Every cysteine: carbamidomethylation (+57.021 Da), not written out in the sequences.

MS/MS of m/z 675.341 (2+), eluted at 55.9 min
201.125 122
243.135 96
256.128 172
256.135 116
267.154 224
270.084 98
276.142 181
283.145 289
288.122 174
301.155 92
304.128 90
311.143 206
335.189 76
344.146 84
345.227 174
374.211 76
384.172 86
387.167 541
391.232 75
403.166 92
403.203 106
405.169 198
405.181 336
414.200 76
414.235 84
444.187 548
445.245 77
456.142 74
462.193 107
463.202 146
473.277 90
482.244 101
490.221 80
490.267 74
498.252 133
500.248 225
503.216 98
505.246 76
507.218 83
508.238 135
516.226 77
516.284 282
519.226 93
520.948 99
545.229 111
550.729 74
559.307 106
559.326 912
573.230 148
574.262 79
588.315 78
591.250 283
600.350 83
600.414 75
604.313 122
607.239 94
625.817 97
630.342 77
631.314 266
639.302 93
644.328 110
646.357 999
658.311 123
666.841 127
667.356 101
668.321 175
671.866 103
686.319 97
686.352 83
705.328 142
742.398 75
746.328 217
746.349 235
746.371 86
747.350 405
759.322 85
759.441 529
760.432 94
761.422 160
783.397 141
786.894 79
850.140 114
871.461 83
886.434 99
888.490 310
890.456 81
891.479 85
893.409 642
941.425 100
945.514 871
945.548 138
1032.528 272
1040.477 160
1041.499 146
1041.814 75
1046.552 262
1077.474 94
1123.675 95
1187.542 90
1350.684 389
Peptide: [Formyl]-GAFTGEISPAMIK
Probability: 85%
Not ruled out: none of these [15%]
Modified residues: formylation on the N-terminus
Calculated monoisotopic mass: 1348.6697 Da
Intensity explained: 39%
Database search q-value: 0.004
Observed mass: 1348.667 Da
Ion assignments: y3 391.232 | y5 559.326 | y6 646.357 | y7 759.441 | y8 888.490 | y9 945.514 | y10 1046.552 | b3 304.128 | b4 405.181 | b5 462.193 | b6 591.250 | y3-NH3 374.211 | y4-NH3 445.245 | y8-NH3 871.461 | y11-H2O 2+ 588.315 | b4-H2O 387.167 | b5-H2O 444.187 | b6-H2O 573.230 | b7-H2O 686.319 | b10-H2O 941.425 | p-NH3 2+ 666.841 | SPA internal 256.128

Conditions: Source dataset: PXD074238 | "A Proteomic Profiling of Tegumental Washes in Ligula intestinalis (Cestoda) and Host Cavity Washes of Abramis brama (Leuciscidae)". The sample: extract: PBS wash with protease inhibitors. For digestion, trypsin was used. Data acquired on timsTOF Pro.